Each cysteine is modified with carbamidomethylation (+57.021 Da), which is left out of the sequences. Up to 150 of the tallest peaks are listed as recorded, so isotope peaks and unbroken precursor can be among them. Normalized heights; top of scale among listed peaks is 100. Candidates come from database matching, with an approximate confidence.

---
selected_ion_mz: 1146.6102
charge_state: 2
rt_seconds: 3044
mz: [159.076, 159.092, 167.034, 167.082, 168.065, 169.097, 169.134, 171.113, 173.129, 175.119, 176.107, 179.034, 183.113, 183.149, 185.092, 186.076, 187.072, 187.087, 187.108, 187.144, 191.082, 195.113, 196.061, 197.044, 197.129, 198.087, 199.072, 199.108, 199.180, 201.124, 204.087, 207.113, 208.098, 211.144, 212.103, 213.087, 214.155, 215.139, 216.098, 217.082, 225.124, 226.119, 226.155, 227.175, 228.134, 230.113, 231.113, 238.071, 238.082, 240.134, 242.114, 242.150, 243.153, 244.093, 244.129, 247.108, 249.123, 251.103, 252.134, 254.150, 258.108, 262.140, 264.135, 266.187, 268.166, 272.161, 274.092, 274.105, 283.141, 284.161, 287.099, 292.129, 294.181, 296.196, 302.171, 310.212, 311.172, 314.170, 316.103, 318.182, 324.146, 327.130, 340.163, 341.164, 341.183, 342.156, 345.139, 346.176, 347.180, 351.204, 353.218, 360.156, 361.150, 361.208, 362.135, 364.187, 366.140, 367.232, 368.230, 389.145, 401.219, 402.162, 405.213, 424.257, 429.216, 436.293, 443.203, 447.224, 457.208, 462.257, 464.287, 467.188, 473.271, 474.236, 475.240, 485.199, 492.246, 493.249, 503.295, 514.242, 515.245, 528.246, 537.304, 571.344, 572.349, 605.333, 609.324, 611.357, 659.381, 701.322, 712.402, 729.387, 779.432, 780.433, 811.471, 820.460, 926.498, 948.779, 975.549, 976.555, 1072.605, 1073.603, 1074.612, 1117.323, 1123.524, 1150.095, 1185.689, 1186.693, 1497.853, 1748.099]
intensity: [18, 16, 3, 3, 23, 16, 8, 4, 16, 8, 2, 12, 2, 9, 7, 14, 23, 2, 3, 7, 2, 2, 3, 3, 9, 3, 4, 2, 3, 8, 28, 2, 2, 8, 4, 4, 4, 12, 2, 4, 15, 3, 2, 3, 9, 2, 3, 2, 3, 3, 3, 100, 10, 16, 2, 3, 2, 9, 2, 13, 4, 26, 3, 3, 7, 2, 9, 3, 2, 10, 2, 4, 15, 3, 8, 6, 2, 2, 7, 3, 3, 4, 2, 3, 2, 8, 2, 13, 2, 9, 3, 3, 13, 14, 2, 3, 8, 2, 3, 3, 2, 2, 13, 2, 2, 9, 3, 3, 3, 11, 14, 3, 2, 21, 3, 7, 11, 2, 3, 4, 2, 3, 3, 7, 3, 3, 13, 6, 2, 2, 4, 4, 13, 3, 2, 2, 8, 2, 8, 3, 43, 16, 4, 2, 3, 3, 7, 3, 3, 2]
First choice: IQYSITGTGADLPPVGIFTVDK
Probability correct: 65%
Could also be: IQYSITGTGADLPPVGLFTVDK 35%
Measured neutral mass: 2291.206 Da
Labelled peaks (first sequence): 198.087 (int. GTG-H2O) | 212.103 (int. TGA-H2O) | 214.155 (a2) | 216.098 (int. GTG) | 225.124 (b2-NH3) | 230.113 (int. TGA) | 242.150 (b2) | 243.153 (b2 13C) | 244.093 (int. GAD) | 244.129 (y2-H2O) | 254.150 (int. PVG) | 262.140 (y2) | 272.161 (int. ITG) | 284.161 (int. SIT-H2O) | 294.181 (int. PPV) | 302.171 (int. SIT) | 318.182 (int. GIF) | 345.139 (int. TGAD) | 346.176 (int. YSI-H2O) | 347.180 (int. YSI-H2O 13C) | 351.204 (int. PPVG) | 361.208 (y3) | 364.187 (int. YSI) | 367.232 (int. PVGI) | 405.213 (b3) | 462.257 (y4) | 464.287 (int. PPVGI) | 474.236 (b4-H2O) | 475.240 (b4-H2O 13C) | 492.246 (b4) | 493.249 (b4 13C) | 605.333 (b5) | 609.324 (y5) | 611.357 (int. PPVGIF) | 779.432 (y7) | 780.433 (y7 13C) | 975.549 (y9) | 976.555 (y9 13C) | 1072.605 (y10) | 1073.603 (y10 13C) | 1074.612 (y10 13C2) | 1185.689 (y11) | 1186.693 (y11 13C)

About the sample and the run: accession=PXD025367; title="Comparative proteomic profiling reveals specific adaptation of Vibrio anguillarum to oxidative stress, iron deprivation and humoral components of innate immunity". Protein cleavage by trypsin. The spectra come from Q Exactive, and fragmentation was by HCD.